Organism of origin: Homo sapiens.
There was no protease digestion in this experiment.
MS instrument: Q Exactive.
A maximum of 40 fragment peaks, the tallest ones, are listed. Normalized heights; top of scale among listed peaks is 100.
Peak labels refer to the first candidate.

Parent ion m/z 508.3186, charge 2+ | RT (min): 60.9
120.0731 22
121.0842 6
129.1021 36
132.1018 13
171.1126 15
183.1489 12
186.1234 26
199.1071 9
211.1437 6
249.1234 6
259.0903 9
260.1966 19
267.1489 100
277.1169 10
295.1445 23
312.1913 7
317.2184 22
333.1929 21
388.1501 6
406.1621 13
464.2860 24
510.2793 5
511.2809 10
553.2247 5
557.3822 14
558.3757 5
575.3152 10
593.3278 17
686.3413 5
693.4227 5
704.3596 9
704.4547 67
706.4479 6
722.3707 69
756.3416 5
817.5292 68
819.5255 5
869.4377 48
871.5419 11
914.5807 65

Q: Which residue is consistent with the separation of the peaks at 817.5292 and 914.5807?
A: The observed gap, 97.0515, agrees with the residue mass of proline (P), 97.0528.

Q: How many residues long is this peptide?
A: Peptide length = 9 residues.

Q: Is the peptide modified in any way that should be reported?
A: None to report.

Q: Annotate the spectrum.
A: 132.1018 is y1 +L, 557.3822 is y5, 817.5292 is y7 +LF, 914.5807 is y8 +P, 199.1071 is b2 +TP, 312.1913 is b3 +L, 171.1126 is a2

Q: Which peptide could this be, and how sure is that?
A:
  TPLFLRGVL (0.99)

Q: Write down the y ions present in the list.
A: y1, y5, y7 and y8.

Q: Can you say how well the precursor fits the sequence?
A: Theoretical m/z 508.3186; mass error 0.0 ppm.

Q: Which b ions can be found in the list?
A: b2 and b3.